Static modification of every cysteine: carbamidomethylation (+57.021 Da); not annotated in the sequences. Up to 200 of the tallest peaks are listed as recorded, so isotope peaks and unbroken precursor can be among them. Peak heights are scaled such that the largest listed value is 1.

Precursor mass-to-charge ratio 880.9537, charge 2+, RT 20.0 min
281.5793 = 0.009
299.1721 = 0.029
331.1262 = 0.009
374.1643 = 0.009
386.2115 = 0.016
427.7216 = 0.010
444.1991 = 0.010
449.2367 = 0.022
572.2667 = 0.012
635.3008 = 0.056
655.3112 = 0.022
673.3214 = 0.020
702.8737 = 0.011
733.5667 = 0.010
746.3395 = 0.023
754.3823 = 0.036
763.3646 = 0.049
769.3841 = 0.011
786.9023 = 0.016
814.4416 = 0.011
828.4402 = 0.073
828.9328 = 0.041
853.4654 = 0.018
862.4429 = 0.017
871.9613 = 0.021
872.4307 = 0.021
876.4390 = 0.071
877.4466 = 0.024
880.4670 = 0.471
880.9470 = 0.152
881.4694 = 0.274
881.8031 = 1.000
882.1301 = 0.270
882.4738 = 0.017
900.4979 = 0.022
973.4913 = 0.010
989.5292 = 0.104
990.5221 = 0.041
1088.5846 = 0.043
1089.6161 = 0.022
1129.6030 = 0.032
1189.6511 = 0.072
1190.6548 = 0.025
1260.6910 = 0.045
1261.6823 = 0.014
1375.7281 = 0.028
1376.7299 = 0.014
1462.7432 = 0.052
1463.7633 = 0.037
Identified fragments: b3 (299.17), QSD internal (331.13), b4 (386.21), y5 (449.24), b6 (572.27), y7 (635.30), b7-H2O (655.31), b7 (673.32), y8-NH3 (746.34), b8-H2O (754.38), y8 (763.36), y16-H2O²⁺ (786.90), prec-H2O²⁺ (871.96), prec-NH3²⁺ (872.43), y9 (876.44), y9 M+1 (877.45), y10 (989.53), y11 (1088.58), y12 (1189.65), y12 M+1 (1190.65), y13 (1260.69), y14 (1375.73), y14 M+1 (1376.73), y15 (1462.74)
Rank 1: VAQSDATVLIQGESGTGK 99%
Mods: none
Precursor error: -1.3 ppm
Explained intensity: 24%
Taxon: Myxococcus xanthus
Precursor neutral mass: 1759.893 Da
Order taken from the database: V1-Q3, G12-E13, S14-K18

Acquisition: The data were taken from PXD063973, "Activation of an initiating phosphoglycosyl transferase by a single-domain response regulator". The sample material stems from Myxococcus xanthus DK 1622. The enzyme used for digestion was trypsin. Recorded with HCD fragmentation (instrument: Orbitrap Exploris 480).